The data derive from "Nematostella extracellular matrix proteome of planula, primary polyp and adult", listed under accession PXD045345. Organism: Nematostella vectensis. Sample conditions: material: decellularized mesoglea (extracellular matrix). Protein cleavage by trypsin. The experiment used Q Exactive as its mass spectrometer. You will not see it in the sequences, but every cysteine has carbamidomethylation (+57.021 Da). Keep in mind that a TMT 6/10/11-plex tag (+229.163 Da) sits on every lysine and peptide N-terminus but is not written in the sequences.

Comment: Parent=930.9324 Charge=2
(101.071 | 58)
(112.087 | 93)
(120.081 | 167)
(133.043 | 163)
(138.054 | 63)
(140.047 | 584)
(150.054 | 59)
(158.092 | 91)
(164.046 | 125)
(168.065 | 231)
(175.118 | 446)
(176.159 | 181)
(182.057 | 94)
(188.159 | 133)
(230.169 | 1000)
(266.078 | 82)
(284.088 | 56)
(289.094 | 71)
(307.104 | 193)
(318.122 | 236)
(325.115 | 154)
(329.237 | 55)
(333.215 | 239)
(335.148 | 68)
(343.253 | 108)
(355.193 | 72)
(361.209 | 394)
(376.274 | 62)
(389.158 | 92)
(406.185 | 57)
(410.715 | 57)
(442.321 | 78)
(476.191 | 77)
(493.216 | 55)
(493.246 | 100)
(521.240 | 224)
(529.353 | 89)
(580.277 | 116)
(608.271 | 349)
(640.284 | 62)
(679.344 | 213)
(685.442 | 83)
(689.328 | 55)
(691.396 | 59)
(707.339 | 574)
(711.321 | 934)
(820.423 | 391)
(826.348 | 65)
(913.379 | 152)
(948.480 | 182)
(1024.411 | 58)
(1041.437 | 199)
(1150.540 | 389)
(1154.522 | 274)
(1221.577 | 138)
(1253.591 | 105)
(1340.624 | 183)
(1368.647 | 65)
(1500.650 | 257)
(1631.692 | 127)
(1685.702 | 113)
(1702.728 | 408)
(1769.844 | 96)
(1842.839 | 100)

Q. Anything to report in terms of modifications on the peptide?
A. No reportable modification.

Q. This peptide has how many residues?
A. 14 residues in total.

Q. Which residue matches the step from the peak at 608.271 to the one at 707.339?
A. gap=99.068; residue=valine (V); residue mass=99.068

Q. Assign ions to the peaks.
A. 175.12 (y1+ +R), 335.15 (y2+ +C), 406.19 (y3+ +A), 493.22 (y4+ +S), 640.28 (y5+ +F), 711.32 (y6+ +A), 826.35 (y7+ +D), 913.38 (y8+ +S), 1041.44 (y9+ +Q), 1154.52 (y10+ +I), 1253.59 (y11+ +V), 1340.62 (y12+ +S), 1500.65 (y13+ +C), 361.21 (b1+ +M), 521.24 (b2+ +C), 608.27 (b3+ +S), 707.34 (b4+ +V), 820.42 (b5+ +I), 948.48 (b6+ +Q), 1150.54 (b8+ +SD), 1221.58 (b9+ +A), 1368.65 (b10+ +F), 158.09 (y1-NH3+), 318.12 (y2-NH3+), 389.16 (y3-NH3+), 476.19 (y4-NH3+), 1024.41 (y9-NH3+), 689.33 (b4-H2O+), 333.22 (a1+), 493.25 (a2+), 580.28 (a3+), 679.34 (a4+), 101.07 (immonium Q), 112.09 (immonium R-NH3), 120.08 (immonium F), 133.04 (immonium C(cam)), 230.17 (cleaved tag)

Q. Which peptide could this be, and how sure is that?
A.
* MCSVIQSDAFSACR, probability 99%

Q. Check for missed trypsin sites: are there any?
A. Missed sites: 0.

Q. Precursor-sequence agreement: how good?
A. Taking 930.9338 as the calculated m/z, the error equals -1.5 ppm.